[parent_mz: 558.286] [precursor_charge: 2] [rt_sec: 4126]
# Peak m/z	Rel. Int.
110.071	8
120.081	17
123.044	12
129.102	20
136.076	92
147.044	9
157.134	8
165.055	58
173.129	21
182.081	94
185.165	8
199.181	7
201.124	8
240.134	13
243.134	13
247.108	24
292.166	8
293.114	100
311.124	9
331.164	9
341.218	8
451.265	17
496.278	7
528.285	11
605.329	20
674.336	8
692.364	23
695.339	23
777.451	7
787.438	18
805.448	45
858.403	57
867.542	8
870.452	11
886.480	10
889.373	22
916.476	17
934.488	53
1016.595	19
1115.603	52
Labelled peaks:
m/z 293.114: y2-H2O
m/z 182.081: y1
m/z 136.076: imm(Y)
m/z 934.488: b8
m/z 805.448: b7
m/z 692.364: b6
m/z 173.129: int(SI-CO)
m/z 605.329: b5
m/z 787.438: b7-H2O
m/z 916.476: b8-H2O
m/z 243.134: int(LE)
m/z 311.124: y2
m/z 292.166: b2
m/z 201.124: int(SI)
m/z 777.451: a7
Assignment: YKALESIEY
Assignment confidence: 99%
PTMs: none; Calculated monoisotopic mass: 1114.5546 Da; Intensity explained: 54%; Bonds covered: 5 of 8; From protein: Serine/threonine-protein phosphatase 4 regulatory subunit 3B (PPP4R3B, Q5MIZ7); Protein's organism: Homo sapiens; Neutral mass: 1114.557 Da; Order taken from the database: Y1-K2, A3-E5

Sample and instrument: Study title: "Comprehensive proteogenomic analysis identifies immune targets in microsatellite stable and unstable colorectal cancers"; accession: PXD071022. The specimen is from Homo sapiens. Recorded for this sample: material: primary tumor tissue (colon); clinical group: colorectal adenocarcinoma; extract: HLA class I peptides (W6/32 immunoprecipitation). No protease was added before measurement. Instrument = Orbitrap Ascend.